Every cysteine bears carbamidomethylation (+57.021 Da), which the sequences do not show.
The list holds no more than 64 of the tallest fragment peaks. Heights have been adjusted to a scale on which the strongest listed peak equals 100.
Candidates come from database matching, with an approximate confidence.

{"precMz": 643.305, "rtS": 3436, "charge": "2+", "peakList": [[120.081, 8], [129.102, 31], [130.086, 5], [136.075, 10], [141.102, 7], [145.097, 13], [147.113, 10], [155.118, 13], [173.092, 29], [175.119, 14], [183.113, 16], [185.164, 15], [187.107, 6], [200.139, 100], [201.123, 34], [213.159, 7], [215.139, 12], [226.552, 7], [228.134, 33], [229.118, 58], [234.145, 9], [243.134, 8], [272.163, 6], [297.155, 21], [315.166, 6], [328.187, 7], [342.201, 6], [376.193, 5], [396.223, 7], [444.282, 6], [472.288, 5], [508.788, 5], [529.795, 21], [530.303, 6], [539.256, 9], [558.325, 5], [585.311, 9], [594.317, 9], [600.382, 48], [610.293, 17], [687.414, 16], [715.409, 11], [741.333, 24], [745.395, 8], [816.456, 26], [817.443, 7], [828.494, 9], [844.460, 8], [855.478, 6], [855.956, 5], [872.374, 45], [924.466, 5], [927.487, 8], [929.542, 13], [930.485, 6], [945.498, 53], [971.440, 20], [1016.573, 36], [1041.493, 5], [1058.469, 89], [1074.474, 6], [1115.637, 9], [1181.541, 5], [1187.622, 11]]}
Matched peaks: y1 +R = 175.119, y3 +SN = 376.193, y4 +Y = 539.256, y5 +A = 610.293, y6 +M = 741.333, y7 +M = 872.374, y8 +V = 971.440, y9 +S = 1058.469, b2 +NI = 228.134, b3 +S = 315.166, b3-18 = 297.155, b4-18 = 396.223, a2 = 200.139, imm Y = 136.075
Possible sequences: {"NISVMMAYSNR": "99%"}
PTMs: none | Molecular formula: C53H88N16O17S2 | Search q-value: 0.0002 | Protein match: Glucose-6-phosphate isomerase (pgi, H9UDI4) | Order not fixed by the main ion series: N1-I2, S9-N10

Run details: The biological material was derived from Fervidobacterium pennivorans DSM 9078. The sample: strain: DSM 9078; genome: CP003260. The peptides result from digestion with trypsin. What were the spectra measured on? Orbitrap Exploris 480.